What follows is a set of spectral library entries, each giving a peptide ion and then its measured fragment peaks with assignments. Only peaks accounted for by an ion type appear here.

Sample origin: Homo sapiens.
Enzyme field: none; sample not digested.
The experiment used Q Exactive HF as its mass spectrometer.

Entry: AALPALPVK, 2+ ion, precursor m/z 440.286
m/z 70.066; ab 32; label immonium P
m/z 72.081; ab 23; label immonium V
m/z 84.081; ab 13; label immonium K-NH3
m/z 86.097; ab 100; label immonium L/I
m/z 129.102; ab 21; label y1-H2O
m/z 143.081; ab 13; label b2
m/z 229.154; ab 11; label y2-NH3
m/z 312.707; ab 24; label y6^2
m/z 343.234; ab 18; label y3
m/z 456.316; ab 7; label y4
m/z 624.406; ab 38; label y6
Est. probability: 0.98

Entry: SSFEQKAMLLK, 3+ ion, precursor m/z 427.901
m/z 101.071; ab 18; label immonium Q
m/z 102.055; ab 44; label immonium E
m/z 120.081; ab 100; label immonium F
m/z 129.102; ab 65; label y1-H2O
m/z 130.086; ab 41; label y1-NH3
m/z 147.076; ab 83; label a2
m/z 147.113; ab 68; label y1
m/z 175.071; ab 38; label b2
m/z 207.112; ab 39; label internal SF-CO
m/z 235.106; ab 15; label internal SF
m/z 249.122; ab 22; label internal FE-CO
m/z 260.196; ab 25; label y2
m/z 277.117; ab 15; label internal FE
m/z 304.131; ab 8; label b3-H2O
m/z 373.279; ab 13; label y3
m/z 407.748; ab 25; label y7-NH3^2
m/z 471.774; ab 36; label y8-H2O^2
m/z 480.780; ab 12; label y8^2
m/z 504.321; ab 12; label y4
m/z 554.313; ab 38; label y9^2
m/z 575.358; ab 30; label y5
m/z 597.832; ab 22; label y10^2
m/z 703.451; ab 19; label y6
m/z 814.477; ab 10; label y7-NH3
m/z 831.514; ab 16; label y7
m/z 960.555; ab 13; label y8
Est. probability: 0.99

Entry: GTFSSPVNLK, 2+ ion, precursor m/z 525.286
m/z 74.061; ab 5; label immonium T
m/z 84.081; ab 6; label immonium K-NH3
m/z 86.097; ab 16; label immonium L/I
m/z 120.081; ab 100; label immonium F
m/z 129.102; ab 7; label y1-H2O
m/z 130.086; ab 3; label y1-NH3
m/z 131.081; ab 14; label a2
m/z 141.066; ab 3; label b2-H2O
m/z 147.113; ab 7; label y1
m/z 159.076; ab 14; label b2
m/z 207.112; ab 7; label internal FS-CO
m/z 217.097; ab 3; label internal FS-H2O
m/z 235.107; ab 6; label internal FS
m/z 285.684; ab 4; label y5^2
m/z 288.134; ab 11; label b3-H2O
m/z 311.170; ab 5; label internal PVN
m/z 320.194; ab 5; label y6-H2O^2
m/z 357.213; ab 3; label y3-NH3
m/z 374.239; ab 10; label y3
m/z 424.253; ab 2; label internal PVNL
m/z 473.308; ab 2; label y4
m/z 570.360; ab 29; label y5
m/z 657.392; ab 19; label y6
m/z 744.424; ab 30; label y7
m/z 891.491; ab 11; label y8
Est. probability: 0.99

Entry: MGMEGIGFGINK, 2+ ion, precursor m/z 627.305
m/z 104.053; ab 100; label immonium M
m/z 120.081; ab 60; label immonium F
m/z 129.102; ab 53; label y1-H2O
m/z 130.086; ab 11; label y1-NH3
m/z 147.113; ab 41; label y1
m/z 161.074; ab 12; label a2
m/z 189.069; ab 47; label b2
m/z 261.088; ab 13; label internal ME
m/z 261.155; ab 27; label y2
m/z 320.108; ab 16; label b3
m/z 431.260; ab 19; label y4
m/z 635.352; ab 48; label y6
m/z 805.454; ab 42; label y8
m/z 934.499; ab 31; label y9
m/z 1122.560; ab 28; label y11
Est. probability: 0.99